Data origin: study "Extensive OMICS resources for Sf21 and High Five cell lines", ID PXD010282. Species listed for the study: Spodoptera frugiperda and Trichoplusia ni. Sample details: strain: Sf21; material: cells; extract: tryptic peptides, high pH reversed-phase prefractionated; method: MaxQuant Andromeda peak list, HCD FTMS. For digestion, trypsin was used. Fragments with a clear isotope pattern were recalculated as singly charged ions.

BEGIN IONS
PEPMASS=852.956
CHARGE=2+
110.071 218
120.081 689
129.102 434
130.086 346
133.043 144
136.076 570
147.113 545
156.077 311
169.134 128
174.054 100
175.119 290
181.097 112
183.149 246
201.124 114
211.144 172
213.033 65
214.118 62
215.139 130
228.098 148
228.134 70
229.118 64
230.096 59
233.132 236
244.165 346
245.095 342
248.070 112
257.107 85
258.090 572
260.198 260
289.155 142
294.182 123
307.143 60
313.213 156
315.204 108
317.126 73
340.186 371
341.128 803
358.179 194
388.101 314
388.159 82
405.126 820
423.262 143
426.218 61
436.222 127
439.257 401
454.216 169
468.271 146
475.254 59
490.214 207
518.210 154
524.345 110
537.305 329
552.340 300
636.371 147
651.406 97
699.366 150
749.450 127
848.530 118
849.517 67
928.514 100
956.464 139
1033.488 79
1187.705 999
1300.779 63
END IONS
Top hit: C[Carbamidomethyl]PM[Oxidation]LPLEVLVNYIK, probability 0.99
Molecular formula: C78H129N17O21S2 | Share of listed intensity explained: 57% | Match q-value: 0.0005 | Protein match: E3 ubiquitin-protein ligase (LOC118264759, A0A2H1VK71) | Location: 238-251 | Taxon: Spodoptera frugiperda
Explained peaks:
1187.705,y10
405.126,b3
341.128,b3-64
258.090,b2
136.076,immonium Y
147.113,y1
129.102,y1-18
439.257,int(PLEV)
340.186,int(PLE)
130.086,y1-17
537.305,y4
552.340,int(PLEVL)
260.198,y2
490.214,a4
358.179,int(PM[Oxidation]L)
518.210,b4
636.371,y5
133.043,a1
423.262,y3
956.464,b8
749.450,y6
848.530,y7
651.406,int(PLEVLV)
1300.779,y11
230.096,a2